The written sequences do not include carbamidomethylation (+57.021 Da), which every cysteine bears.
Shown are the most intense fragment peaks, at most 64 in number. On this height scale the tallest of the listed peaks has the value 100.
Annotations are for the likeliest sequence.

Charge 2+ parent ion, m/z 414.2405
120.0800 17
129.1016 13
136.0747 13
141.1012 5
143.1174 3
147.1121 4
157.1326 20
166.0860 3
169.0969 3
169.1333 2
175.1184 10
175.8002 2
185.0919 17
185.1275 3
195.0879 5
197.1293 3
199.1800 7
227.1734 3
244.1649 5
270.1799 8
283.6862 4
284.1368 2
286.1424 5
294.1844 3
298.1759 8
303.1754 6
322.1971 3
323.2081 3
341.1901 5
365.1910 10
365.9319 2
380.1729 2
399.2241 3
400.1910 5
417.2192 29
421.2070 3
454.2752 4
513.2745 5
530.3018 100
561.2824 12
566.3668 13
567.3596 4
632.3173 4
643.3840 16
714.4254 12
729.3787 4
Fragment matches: 157.1326 -> internal-AI-CO, 175.1184 -> y1, 185.0919 -> b2, 185.1275 -> internal-AI, 199.1800 -> internal-II-CO, 227.1734 -> internal-II, 270.1799 -> a3, 298.1759 -> b3, 303.1754 -> y2, 322.1971 -> y5++, 400.1910 -> y3-NH3, 417.2192 -> y3, 513.2745 -> y4-NH3, 530.3018 -> y4, 643.3840 -> y5, 714.4254 -> y6
Rank 1: [Acetyl]-AAIINQR - 0.99
Modified residues: acetylation on the N-terminus
Theoretical neutral mass: 826.4661 Da
Error: +0.4 ppm
Intensity explained: 61%
Bond coverage: 6 of 6
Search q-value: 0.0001
Protein: WD repeat and FYVE domain-containing protein 2 (wdfy-2, Q18964)
Residues: 2-8

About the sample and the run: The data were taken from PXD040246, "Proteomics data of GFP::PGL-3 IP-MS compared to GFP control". The origin of the sample is Caenorhabditis elegans. Conditions of this sample: material: embryos; treatment: heat stress (26 °C); extract: GFP-Trap immunoprecipitation. Proteins were cut into peptides with trypsin. Run on Orbitrap Exploris 480, fragmented with HCD.